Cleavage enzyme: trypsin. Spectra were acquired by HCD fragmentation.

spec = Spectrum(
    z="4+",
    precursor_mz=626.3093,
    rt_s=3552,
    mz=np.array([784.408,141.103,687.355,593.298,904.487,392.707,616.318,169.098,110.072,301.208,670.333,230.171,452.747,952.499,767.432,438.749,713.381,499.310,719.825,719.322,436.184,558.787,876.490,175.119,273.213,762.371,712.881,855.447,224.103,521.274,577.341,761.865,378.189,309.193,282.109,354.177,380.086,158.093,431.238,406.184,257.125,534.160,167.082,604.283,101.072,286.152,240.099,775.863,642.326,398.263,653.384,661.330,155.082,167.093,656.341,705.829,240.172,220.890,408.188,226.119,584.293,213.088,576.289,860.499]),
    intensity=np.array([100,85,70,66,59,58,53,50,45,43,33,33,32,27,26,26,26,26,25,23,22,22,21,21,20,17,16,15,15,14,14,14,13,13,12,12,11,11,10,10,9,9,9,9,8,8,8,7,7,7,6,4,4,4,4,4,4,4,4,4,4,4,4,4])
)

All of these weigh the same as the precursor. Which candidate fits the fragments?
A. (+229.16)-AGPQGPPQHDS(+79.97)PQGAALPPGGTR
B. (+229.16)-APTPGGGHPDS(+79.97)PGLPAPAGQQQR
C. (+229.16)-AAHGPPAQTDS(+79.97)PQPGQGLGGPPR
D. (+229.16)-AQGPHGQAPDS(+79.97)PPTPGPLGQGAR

Answer: B ((+229.16)-APTPGGGHPDS(+79.97)PGLPAPAGQQQR). b and y ions matched: 2 for A, 18 for B, 3 for C and 3 for D.

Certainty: 0.99
Fragment matches:
* 101.072 = imm. Q
* 110.072 = imm. H
* 141.103 = int(PA-CO)
* 155.082 = int(PG)
* 158.093 = y1-NH3
* 169.098 = int(PA)
* 175.119 = y1
* 213.088 = int(PD)
* 226.119 = int(PAG)
* 230.171 = intact tag
* 257.125 = int(QQ)
* 273.213 = a1
* 286.152 = y2-NH3
* 301.208 = b1
* 354.177 = int(PAGQ)
* 380.086 = int(PDS(+79.97))
* 392.707 = y7++
* 398.263 = b2
* 406.184 = int(PGGGH)
* 431.238 = y3
* 452.747 = b8++
* 499.310 = b3
* 534.160 = int(PDS(+79.97)PG)
* 558.787 = b10++
* 593.298 = b11-H3PO4++
* 616.318 = y5
* 653.384 = b5
* 670.333 = y6-NH3
* 687.355 = y6
* 719.322 = b13++
* 719.825 = b13++ isotope
* 767.432 = b7
* 775.863 = b14++
* 784.408 = y7
* 855.447 = y8
* 876.490 = a8
* 904.487 = b8
* 952.499 = y9